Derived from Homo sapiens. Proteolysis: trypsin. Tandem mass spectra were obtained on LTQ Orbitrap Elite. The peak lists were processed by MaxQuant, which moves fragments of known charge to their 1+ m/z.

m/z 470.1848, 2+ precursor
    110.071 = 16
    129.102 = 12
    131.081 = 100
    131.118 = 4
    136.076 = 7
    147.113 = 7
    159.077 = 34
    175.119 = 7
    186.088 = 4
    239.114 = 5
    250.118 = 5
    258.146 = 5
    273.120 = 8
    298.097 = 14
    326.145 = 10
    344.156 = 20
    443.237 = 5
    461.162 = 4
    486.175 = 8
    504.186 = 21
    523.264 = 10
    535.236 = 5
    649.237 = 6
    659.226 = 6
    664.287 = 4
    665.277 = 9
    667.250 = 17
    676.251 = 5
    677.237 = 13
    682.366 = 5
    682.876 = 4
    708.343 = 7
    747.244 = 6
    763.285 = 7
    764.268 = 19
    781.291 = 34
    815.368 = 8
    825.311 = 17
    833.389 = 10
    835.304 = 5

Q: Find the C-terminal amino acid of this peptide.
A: It is serine (S).

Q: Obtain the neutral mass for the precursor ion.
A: 938.355 Da [(m/z − 1.00728) × 2].

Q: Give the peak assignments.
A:
344.156 y3 +HTS
504.186 y4 +C(+57.02)
667.250 y5 +Y
781.291 y6 +N
159.077 b2 +SA
273.120 b3 +N
326.145 y3-H2O
486.175 y4-H2O
649.237 y5-H2O
763.285 y6-H2O
764.268 y6-NH3
835.304 y7-NH3
131.081 a2
186.088 internal AN
239.114 internal HT
298.097 internal C(+57.02)H
461.162 internal YC(+57.02)H
110.071 H immonium
136.076 Y immonium

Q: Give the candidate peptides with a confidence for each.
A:
* SANYC(+57.02)HTS	high, 98%

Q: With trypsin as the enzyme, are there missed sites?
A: Zero.

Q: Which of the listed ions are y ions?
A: y3, y4, y5 and y6.